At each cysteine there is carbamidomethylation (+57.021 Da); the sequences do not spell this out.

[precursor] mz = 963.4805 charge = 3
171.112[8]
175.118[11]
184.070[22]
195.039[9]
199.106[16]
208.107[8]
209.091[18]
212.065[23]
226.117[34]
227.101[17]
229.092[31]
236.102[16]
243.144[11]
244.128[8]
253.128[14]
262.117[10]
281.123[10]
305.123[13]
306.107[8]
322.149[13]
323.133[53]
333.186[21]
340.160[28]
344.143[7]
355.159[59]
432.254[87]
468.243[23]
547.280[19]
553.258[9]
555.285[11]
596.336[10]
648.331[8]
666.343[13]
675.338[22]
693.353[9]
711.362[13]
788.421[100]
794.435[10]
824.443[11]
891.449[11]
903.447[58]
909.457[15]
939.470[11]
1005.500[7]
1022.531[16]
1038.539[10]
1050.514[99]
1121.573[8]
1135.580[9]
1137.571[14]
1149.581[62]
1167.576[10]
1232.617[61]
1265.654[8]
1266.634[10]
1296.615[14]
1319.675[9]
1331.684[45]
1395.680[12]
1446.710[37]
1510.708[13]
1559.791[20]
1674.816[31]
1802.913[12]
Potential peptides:
  NNKPTPEQLKDIDVM(+15.99)VFDLQDVGTR (99%)
Modifications: oxidation on M15; Intensity explained: 76%; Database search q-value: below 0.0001; Species: Flavobacterium johnsoniae; Precursor neutral mass: 2887.420 Da; Stretches of unproven order: P4-T5, P6-L9, K10-I12, G23-T24
Fragment annotation: 175.12 = y1 | 333.19 = y3 | 432.25 = y4 | 547.28 = y5 | 675.34 = y6 | 788.42 = y7 | 903.45 = y8 | 1050.51 = y9 | 1149.58 = y10 | 1296.62 = y11 | 1395.68 = y12 | 1510.71 = y13 | 1167.58 = y20²⁺ | 1266.63 = y22²⁺ | 229.09 = b2 | 555.29 = b5 | 1022.53 = b9 | 1232.62 = y11-CH4SO | 1331.68 = y12-CH4SO | 1446.71 = y13-CH4SO | 1559.79 = y14-CH4SO | 1674.82 = y15-CH4SO | 1802.91 = y16-CH4SO | 1135.58 = y20-CH4SO²⁺ | 212.07 = b2-NH3 | 340.16 = b3-NH3 | 1005.50 = b9-NH3 | 171.11 = internal PT-CO | 199.11 = internal PT | 209.09 = internal PE-H2O | 227.10 = internal PE | 243.14 = internal NK | 244.13 = internal KD | 344.14 = internal DID | 355.16 = internal PEQ | 468.24 = internal PEQL | 553.26 = internal PTPEQ | 596.34 = internal PEQLK | 666.34 = internal PTPEQL | 711.36 = internal PEQLKD

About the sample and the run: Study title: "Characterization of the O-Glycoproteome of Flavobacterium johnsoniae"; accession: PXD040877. The sample under study is from Flavobacterium johnsoniae UW101. Sample details: strain: UW101; material: soluble fraction; extract: SDS-PAGE gel bands, trypsin digest. The protease here was trypsin. Run on Orbitrap Fusion Lumos.